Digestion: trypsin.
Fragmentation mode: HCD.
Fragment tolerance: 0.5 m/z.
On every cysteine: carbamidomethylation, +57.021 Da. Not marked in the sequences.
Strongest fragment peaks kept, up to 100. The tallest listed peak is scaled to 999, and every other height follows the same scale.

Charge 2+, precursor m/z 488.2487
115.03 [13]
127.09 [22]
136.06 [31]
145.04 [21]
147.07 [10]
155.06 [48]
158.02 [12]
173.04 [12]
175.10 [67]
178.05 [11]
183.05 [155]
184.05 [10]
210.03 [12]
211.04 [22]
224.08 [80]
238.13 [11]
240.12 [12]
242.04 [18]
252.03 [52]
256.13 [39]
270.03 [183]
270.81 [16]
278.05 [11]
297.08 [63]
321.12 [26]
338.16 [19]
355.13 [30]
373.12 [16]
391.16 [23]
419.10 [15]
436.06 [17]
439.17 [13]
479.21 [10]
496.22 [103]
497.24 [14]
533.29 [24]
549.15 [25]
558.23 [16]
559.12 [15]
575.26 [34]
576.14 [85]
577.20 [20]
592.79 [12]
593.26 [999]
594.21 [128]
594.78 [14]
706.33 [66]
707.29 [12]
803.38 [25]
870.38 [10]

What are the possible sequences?
DGPLPGTYR
How sure: near certain

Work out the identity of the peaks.
136.06 immonium Y | 145.04 a_2+ | 155.06 b_2-H2O+ | 175.10 y_1+ | 252.03 b_3-H2O+ | 270.03 b_3+ | 297.08 y_5++ | 321.12 y_2-NH3+ | 355.13 a_4+ | 496.22 y_4+ | 497.24 y_4+ 13C | 575.26 y_5-H2O+ | 576.14 y_5-NH3+ | 577.20 y_5-NH3+ 13C | 593.26 y_5+ | 594.21 y_5+ 13C | 706.33 y_6+ | 707.29 y_6+ 13C | 803.38 y_7+

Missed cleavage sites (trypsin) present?
No missed sites.